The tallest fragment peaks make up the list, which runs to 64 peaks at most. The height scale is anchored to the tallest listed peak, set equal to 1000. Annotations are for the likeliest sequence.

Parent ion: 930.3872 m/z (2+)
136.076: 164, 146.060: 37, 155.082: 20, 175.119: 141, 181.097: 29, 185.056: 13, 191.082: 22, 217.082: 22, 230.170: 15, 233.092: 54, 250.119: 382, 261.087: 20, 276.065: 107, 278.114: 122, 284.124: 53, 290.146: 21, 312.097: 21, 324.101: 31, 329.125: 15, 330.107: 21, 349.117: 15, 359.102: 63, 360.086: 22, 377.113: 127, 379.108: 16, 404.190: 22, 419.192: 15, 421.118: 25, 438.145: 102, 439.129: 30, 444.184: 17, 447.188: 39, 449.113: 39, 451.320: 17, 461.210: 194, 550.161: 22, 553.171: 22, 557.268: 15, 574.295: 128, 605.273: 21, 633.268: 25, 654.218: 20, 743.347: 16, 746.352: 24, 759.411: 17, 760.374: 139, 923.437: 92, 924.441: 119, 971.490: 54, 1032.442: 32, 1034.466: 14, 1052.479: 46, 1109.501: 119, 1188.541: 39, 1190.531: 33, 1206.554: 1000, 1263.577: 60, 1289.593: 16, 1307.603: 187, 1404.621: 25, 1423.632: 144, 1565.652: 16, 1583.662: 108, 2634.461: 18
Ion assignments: 175.119 y1 | 290.146 y2 | 404.190 y3 | 461.210 y4 | 574.295 y5 | 760.374 y6 | 923.437 y7 | 1052.479 y8 | 1109.501 y9 | 1206.554 y10 | 1307.603 y11 | 278.114 b2 | 438.145 b3 | 553.171 b4 | 654.218 b5 | 444.184 y4-NH3 | 557.268 y5-NH3 | 743.347 y6-NH3 | 1034.466 y8-H2O | 1188.541 y10-H2O | 1289.593 y11-H2O | 1404.621 y12-H2O | 261.087 b2-NH3 | 421.118 b3-NH3 | 250.119 a2 | 155.082 internal PG | 217.082 internal DT | 276.065 internal C[+57.0215]D | 284.124 internal PGE | 324.101 internal YC[+57.0215] | 359.102 internal C[+57.0215]DT-H2O | 377.113 internal C[+57.0215]DT | 439.129 internal YC[+57.0215]D | 447.188 internal PGEY | 633.268 internal PGEYW | 746.352 internal PGEYWL | 136.076 immonium Y
Peptide call: NYC[+57.0215]DTPGEYWLGNDR
Reliability: 0.99
Modifications: carbamidomethylation on C3 | Molecular formula: C80H110N22O28S | Calculated monoisotopic mass: 1858.7581 Da | Precursor mass error: +1.0 ppm | Cleavages seen: 13 of 14 | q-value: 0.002 | Protein match: Fibrinogen beta chain (FGB, A0A9F2RBZ6) | Organism: Python bivittatus | Residues whose order the peaks leave open: N1-Y2

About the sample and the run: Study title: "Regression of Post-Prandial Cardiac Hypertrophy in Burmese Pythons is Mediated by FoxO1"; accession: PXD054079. This sample is of Python bivittatus origin. The sample: material: heart ventricle tissue; mixed: pooled feeding timepoints (TMT multiplex). Digestion enzyme: trypsin. MS instrument: Q Exactive HF-X. These are deconvoluted peaks, so an ion of higher charge, the precursor included, can appear at its 1+ m/z.